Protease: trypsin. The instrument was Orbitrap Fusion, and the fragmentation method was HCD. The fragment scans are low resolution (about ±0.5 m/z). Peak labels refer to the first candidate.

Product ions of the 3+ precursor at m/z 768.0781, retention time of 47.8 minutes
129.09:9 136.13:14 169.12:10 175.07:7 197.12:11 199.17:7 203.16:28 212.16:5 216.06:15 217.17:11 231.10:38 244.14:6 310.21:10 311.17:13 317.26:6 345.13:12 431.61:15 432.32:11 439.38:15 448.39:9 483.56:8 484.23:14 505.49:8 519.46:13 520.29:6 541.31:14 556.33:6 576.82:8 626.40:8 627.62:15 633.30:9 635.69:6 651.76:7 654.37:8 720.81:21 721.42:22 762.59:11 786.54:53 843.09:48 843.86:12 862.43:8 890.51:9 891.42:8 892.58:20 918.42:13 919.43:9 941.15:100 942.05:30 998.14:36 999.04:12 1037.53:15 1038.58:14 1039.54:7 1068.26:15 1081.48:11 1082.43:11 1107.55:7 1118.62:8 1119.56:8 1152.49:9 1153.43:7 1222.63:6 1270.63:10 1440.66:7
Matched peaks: b20-H2O²⁺ (998.14); b14²⁺ (721.42); b10 (1037.53); immonium Y (136.13); y10²⁺ (541.31); b9²⁺ (484.23); b10²⁺ (519.46); y9 (918.42); y10 (1081.48); a1 (129.09); y9 iso1 (919.43); y6 (633.30); b17-H2O²⁺ (890.51); y11 (1152.49); y4 or b8²⁺ (448.39); y11²⁺ (576.82); b5 (626.40); y11 iso1 (1153.43); y1 (175.07); y6²⁺ (317.26)
Interpretation: RIINEPTAAALAYGLDKGTGN[+0.9840]R - fairly confident
Modifications: deamidation on N21 | Formula: C99H164N30O33 | Monoisotopic mass: 2301.2077 Da | Precursor mass error: +2.1 ppm | Explained intensity: 26% | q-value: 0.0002